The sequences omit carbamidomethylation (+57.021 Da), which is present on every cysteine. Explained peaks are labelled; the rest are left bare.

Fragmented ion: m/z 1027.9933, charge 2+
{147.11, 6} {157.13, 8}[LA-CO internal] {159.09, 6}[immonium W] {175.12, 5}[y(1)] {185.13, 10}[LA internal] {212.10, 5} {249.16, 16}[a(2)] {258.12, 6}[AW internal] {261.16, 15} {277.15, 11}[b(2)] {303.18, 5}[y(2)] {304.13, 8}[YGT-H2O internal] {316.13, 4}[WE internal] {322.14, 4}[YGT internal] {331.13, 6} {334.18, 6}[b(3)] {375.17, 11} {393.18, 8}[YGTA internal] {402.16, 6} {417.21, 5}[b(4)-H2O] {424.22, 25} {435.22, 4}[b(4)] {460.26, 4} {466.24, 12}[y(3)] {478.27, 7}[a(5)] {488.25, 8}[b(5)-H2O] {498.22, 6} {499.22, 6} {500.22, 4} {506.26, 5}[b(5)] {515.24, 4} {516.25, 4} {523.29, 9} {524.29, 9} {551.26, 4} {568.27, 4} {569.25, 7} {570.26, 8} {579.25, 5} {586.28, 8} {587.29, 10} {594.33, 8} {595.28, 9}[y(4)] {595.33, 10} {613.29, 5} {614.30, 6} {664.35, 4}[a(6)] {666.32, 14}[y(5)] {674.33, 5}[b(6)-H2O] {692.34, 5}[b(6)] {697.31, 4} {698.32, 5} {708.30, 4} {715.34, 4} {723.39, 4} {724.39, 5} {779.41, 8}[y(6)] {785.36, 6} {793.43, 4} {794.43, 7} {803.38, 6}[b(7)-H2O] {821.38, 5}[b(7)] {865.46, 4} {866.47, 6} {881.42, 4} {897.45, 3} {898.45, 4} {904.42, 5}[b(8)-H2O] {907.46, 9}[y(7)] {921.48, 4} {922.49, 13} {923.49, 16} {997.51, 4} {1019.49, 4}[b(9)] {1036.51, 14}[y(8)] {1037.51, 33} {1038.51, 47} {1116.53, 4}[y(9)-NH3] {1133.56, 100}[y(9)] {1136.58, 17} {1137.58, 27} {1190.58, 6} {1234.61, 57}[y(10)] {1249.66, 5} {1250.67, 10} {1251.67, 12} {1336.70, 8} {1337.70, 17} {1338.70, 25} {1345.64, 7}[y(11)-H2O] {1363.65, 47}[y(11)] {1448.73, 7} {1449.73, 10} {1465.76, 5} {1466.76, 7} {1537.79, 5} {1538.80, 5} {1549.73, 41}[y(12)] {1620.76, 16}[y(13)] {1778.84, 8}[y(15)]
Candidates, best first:
- IYGTAWETPEQLAEYQR, probability 99%
Molecular formula: C93H135N23O30 | Mass error: -1.2 ppm | Explained intensity: 48% | Bonds covered: 15 of 16 | Protein match: Threonine--tRNA ligase (thrS, Q55806) | Neutral mass: 2053.972 Da

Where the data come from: Source organism: Synechocystis sp. PCC 6803 substr. GT-I. Sample conditions: strain: PCC 6803 substrain GT-I; material: cells; medium: BG-11; setting: turbidostat photobioreactor, artificial day-night light regime, 7% CO2. Peptides were produced with trypsin as the protease. Spectra were recorded on Q Exactive HF using HCD fragmentation.